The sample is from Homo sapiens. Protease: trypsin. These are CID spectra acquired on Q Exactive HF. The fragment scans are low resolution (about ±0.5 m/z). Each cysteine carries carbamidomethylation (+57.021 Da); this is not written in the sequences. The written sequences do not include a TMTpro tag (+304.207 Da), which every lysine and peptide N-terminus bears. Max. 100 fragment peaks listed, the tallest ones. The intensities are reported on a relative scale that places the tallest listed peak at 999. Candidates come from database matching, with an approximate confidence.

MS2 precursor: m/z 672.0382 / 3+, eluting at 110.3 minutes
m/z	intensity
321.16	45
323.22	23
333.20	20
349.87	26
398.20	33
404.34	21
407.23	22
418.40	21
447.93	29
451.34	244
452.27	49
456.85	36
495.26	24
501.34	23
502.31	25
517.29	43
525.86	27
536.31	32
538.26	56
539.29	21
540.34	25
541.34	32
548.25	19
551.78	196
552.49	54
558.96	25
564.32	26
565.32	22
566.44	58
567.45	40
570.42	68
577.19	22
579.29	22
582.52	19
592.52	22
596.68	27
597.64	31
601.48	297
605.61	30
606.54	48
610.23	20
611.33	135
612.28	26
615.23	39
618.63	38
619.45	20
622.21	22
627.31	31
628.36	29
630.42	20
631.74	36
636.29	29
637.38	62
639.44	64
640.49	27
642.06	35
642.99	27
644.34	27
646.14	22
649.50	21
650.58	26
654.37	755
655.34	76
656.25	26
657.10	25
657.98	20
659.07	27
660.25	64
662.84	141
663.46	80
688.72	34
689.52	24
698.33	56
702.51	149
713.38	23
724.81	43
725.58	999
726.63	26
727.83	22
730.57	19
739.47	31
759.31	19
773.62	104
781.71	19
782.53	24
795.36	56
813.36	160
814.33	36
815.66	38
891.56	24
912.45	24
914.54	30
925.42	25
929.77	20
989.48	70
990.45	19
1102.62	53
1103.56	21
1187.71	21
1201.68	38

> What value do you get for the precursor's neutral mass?
The value is 2013.093 Da, the product of (m/z − 1.00728) and 3.

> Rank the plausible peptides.
VILEDDLVDSCK (near certain)

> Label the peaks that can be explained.
ion	m/z
b1	404.34
y1	451.34
y1 isotope	452.27
b2	517.29
b7++	551.78
b8++	601.48
y2	611.33
y2 isotope	612.28
b3	630.42
y3	698.33
b10++	702.51
b11-H2O++	773.62
y4-H2O	795.36
y4	813.36
y4 isotope	814.33
y5	912.45
b6	989.48
b6 isotope	990.45
b7	1102.62
b7 isotope	1103.56
b8	1201.68

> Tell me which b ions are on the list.
b1, b2, b3, b6, b7, b8 and b10.